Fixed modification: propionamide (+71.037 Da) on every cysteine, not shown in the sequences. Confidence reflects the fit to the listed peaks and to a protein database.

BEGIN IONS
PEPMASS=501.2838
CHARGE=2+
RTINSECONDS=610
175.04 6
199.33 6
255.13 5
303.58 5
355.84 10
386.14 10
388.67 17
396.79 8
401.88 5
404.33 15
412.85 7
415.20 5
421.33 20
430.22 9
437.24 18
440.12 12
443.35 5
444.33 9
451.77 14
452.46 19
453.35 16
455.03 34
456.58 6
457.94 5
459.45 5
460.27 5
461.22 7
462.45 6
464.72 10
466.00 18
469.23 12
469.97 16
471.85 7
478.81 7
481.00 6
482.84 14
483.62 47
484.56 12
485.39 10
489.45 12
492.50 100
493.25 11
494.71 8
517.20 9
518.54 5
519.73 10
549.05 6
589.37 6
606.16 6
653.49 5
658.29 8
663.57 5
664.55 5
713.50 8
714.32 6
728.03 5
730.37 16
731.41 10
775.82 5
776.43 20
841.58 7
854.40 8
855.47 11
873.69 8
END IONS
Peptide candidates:
1. AAENVLKEK (firm, 99%)
Modifications: none | Elemental formula: C43H76N12O15 | Protein match: Lipoprotein (CPZ25_017665, A0A4P9CBQ6) | Neutral mass: 1000.553 Da
Assigned peaks: y3+ +KEK (404.33), y4+ +L (517.20), y6+ +NV (730.37), y7++ +E (430.22), y8++ +A (466.00), b4+ (386.14), b8+ (855.47), y6-NH3+ (713.50), y7-H2O+ (841.58), prec-H2O++ (492.50)

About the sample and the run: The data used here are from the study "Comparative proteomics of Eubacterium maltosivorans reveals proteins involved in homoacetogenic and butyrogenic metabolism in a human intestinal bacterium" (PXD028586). Source species: Eubacterium maltosivorans. Recorded for this sample: material: cells; time: late exponential phase. Proteins were proteolysed with trypsin. Instrument used: LTQ Orbitrap. Fragmentation used: CID. Low-resolution MS/MS; allow 0.5 m/z on fragment masses.